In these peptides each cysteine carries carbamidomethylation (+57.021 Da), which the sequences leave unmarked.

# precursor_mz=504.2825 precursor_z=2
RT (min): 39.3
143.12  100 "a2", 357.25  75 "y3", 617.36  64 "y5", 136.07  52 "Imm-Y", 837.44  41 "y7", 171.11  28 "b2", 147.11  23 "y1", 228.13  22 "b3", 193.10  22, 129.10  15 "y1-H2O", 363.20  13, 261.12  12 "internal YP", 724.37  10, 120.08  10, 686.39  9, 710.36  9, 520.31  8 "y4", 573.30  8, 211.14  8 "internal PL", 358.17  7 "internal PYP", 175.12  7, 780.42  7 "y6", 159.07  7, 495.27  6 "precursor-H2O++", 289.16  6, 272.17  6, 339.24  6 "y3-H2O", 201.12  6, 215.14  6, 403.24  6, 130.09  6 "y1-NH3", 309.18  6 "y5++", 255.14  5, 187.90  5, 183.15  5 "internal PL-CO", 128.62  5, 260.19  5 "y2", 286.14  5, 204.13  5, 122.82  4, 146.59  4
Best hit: GLGYPYPLK
How sure: 0.99
Mods: none; Calculated monoisotopic mass: 1006.5488 Da; Error: +1.7 ppm; Intensity explained: 76%; Bond coverage: 7 of 8; Protein: Kinetochore protein ndc-80 (ndc-80, Q17635); Protein's organism: Caenorhabditis elegans

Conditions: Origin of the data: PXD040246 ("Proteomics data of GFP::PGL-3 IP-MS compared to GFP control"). The material is from Caenorhabditis elegans. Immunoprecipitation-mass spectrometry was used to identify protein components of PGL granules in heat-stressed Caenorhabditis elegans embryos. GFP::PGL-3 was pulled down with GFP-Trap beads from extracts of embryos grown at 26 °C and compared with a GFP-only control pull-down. The sample: material: embryos; treatment: heat stress (26 °C); extract: GFP-Trap immunoprecipitation. Protein digestion was performed with trypsin. Setup: Orbitrap Exploris 480, HCD.